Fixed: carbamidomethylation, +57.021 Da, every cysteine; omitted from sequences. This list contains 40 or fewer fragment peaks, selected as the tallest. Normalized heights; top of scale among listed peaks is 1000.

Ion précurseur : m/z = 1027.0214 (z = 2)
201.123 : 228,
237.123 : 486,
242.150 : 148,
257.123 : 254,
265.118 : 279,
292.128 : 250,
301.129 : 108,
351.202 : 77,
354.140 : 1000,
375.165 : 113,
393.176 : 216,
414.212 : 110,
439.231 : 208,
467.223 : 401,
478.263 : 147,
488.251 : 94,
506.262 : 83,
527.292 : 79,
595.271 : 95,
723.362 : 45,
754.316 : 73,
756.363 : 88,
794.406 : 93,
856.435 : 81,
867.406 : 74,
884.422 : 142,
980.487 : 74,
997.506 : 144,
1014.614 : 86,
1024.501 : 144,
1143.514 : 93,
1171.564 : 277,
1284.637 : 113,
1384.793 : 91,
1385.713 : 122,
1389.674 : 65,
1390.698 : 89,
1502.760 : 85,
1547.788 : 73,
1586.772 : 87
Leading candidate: TYAGILQDQVYHILYQQ - fairly confident, 90%
Precursor mass error: -1.7 ppm
Intensity explained: 37%
Protein match: Apolipoprotein C-II (LOC106605686, A0A1S3RXS9)
Position in protein: 165-181
Protein's organism: Salmo salar
Stretches of unproven order: T1-Y2, A3-G4, L6-H12, L14-Q17
Peak annotations: y12 (1547.788), b2 +TY (265.118), b4 +AG (393.176), b5 +I (506.262), b12 (1389.674), b13 +I (1502.760), y2-H2O (257.123), b4-H2O (375.165), b5-H2O (488.251), a2 (237.123), a5 (478.263), AGI internal (242.150), YAG internal (292.128), YHI internal (414.212)

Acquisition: Sample: Salmo salar. Sample conditions: material: blood plasma. For digestion, trypsin was used. Instrument of acquisition: Q Exactive.